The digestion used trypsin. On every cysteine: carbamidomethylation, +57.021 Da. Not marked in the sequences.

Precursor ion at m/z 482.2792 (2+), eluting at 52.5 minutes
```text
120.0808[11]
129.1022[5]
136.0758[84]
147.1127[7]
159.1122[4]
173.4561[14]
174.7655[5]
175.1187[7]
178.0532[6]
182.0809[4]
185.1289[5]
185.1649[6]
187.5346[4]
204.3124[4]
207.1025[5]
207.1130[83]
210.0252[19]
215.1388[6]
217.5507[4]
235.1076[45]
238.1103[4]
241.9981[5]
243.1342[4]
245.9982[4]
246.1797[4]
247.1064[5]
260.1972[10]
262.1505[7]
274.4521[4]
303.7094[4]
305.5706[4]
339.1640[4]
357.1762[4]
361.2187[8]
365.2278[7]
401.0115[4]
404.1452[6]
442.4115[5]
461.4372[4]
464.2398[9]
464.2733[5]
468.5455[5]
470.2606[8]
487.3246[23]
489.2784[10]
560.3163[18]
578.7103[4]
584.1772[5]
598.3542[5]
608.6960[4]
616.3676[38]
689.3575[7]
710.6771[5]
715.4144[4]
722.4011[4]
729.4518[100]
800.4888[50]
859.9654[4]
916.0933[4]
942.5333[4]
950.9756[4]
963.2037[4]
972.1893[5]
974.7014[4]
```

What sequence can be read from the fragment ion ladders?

Precursor neutral mass is 962.544 Da (m/z 482.2792, charge state 2+).

y-ion ladder, read starting at the C-terminus, from H2O plus a proton (19.018):
y1 147.1127: +128.0949 = K
y2 260.1972: +113.0845 = L/I
y ion 487.3246: +227.1274 = a gap that fits A + R, or L/I + N, or Q + V (order open)
y ion 616.3676: +129.0430 = E
y ion 729.4518: +113.0842 = L/I
y ion 800.4888: +71.0370 = A
Last y ion to whole peptide (MH+): 163.06 = Y

That gives YALE<227.1274>LK; these steps do not settle the rest. L = Leu or Ile.

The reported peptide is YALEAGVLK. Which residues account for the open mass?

227.1274 = AGV (calculated 227.127)
Calculated mass 962.544 Da; observed 962.544 Da.

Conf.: 99%
Peaks accounted for:
y1-H2O: 129.1022
imm(Y): 136.0758
y1: 147.1127
internal AL: 185.1289
a2: 207.1130
internal LE-CO: 215.1388
b2: 235.1076
internal LE: 243.1342
y2: 260.1972
internal EAGV: 357.1762
y7++: 365.2278
y5: 487.3246
y6-H2O: 598.3542
y6: 616.3676
y7: 729.4518
y8: 800.4888